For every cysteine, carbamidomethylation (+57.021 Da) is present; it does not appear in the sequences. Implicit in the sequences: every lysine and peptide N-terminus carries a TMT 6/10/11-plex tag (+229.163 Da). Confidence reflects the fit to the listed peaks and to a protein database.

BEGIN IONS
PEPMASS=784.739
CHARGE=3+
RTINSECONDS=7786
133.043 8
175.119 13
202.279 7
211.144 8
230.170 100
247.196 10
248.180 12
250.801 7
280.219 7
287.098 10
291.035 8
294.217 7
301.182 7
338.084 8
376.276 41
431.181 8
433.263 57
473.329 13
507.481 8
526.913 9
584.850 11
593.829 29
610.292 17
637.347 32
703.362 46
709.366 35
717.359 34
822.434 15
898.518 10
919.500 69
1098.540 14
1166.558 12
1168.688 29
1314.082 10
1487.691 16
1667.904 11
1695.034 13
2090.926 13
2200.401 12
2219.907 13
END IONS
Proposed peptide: KYDGYTSCPLVTGYNR
Certainty: 99%
Not ruled out: none
Mods: only the fixed ones | Molecular formula: C99[13C]8H164N24[15N]2O31S | Calculated mass: 2351.1986 Da | Explained intensity: 55% | Cleavages seen: 8 of 15 | Protein: Sulfide:quinone oxidoreductase, mitochondrial (SQOR, Q9Y6N5) | Residues: 372-387 | Protein's organism: Homo sapiens | Order not shown by the fragments: Y2-D3, G4-T6, P9-L10, T12-N15
Peak annotations: 133.043: Imm-C(cam); 175.119: y1+; 211.144: int PL; 230.170: tag ion; 294.217: b1++; 433.263: b3++; 593.829: b6++; 610.292: y5+; 637.347: b7++; 709.366: y6+; 717.359: b8++; 919.500: y8+; 1166.558: y10+; 1487.691: y13+

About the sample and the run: Source species: Homo sapiens. Recorded for this sample: material: lung tissue; clinical group: never-smoker lung adenocarcinoma without EGFR or ALK alteration; extract: tryptic peptides, high-pH reversed-phase fraction, global proteome; fraction: 13. Proteolysis was carried out with trypsin. MS2 spectra: HCD, acquired on Q Exactive.